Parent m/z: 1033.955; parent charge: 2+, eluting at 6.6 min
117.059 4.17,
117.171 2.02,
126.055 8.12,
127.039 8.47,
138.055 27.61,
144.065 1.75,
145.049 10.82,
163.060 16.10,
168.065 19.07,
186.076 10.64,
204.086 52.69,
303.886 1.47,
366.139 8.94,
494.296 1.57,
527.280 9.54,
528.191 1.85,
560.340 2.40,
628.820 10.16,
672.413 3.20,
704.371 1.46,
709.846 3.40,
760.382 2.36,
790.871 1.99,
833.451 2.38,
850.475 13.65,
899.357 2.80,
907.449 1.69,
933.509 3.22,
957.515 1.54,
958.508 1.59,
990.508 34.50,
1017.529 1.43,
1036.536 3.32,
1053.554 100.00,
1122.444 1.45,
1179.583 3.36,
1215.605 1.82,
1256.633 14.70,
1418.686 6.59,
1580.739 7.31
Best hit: NN(+1216.42)KTVFK
Estimated probability: 90%
Also possible: none found
Mods: an N-glycan of composition HexNAc2Hex5 on N2 | Bonds covered: 2 of 6 | Protein's organism: Homo sapiens | Measured neutral mass: 2065.895 Da
What each peak is: 1053.55 is Y1, 204.09 is HexNAc oxonium, 138.06 is HexNAc fragment oxonium, 168.07 is HexNAc-2H2O oxonium, 1256.63 is Y2, 850.48 is Y0, 186.08 is HexNAc-H2O oxonium, 628.82 is Y2++, 527.28 is Y1++, 366.14 is HexHexNAc oxonium, 1580.74 is Y4, 1418.69 is Y3, 709.85 is Y3++, 790.87 is Y4++, 528.19 is Hex2HexNAc oxonium, 144.07 is HexNAc fragment oxonium, 494.30 is y4, 704.37 is b6

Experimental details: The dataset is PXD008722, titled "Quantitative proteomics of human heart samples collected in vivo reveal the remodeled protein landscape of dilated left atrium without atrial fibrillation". The sample derives from Homo sapiens. Sample details: material: right atrium biopsy; clinical group: mitral valve regurgitation; fraction: 3. Digestion: trypsin. Recorded with HCD fragmentation (instrument: Q Exactive).